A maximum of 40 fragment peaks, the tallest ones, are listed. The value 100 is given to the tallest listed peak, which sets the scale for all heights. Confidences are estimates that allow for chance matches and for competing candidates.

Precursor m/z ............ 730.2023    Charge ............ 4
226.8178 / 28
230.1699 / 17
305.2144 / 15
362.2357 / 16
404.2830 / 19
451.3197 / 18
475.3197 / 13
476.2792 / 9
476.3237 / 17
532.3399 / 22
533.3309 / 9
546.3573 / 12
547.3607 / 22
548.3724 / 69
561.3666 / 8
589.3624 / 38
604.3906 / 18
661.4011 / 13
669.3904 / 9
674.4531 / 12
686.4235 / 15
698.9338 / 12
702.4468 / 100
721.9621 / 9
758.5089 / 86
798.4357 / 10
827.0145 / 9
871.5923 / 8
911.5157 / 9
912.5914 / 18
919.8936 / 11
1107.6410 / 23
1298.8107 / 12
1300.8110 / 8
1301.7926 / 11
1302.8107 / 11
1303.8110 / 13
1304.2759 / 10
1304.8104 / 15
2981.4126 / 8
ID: (+304.21)-K(+304.21)QAEVTLK(+304.21)PVLESMK(+304.21)
Match confidence: almost certain
PTMs: a TMTpro tag on the N-terminus, a TMTpro tag on K1, a TMTpro tag on K8 and a TMTpro tag on K15
Error: -0.9 ppm
Intensity explained: 17%
Bonds covered: 8 of 14
Protein's organism: Bdellovibrio bacteriovorus
Neutral mass: 2916.780 Da
Order taken from the database: K1-A3, V5-T6, L7-K8, P9-V10, S13-M14
Labelled peaks: y7 1107.6410, b8^3+ 604.3906, y1 451.3197, whole tag 305.2144, y12^3+ 661.4011, y4 798.4357, y3 669.3904, y5 911.5157, b4^2+ 533.3309, y9^2+ 827.0145
Probable second peptide in the scan: (+304.21)-GNLIPLPK(+304.21), charge 2, m/z 730.48; its peaks: b2 476.2792, y2 548.3724, b3 589.3624, b4 702.4468, y4 758.5089, y5 871.5923

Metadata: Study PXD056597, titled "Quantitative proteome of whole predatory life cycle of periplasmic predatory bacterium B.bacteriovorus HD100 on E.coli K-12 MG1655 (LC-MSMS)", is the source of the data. The sample originates from Bdellovibrio bacteriovorus HD100. Sample conditions: strain: HD100 and K-12 MG1655; material: cell pellet; genotype: wild type; medium: Ca/HEPES buffer. Cleaved with trypsin. What were the spectra measured on? Orbitrap Fusion Lumos.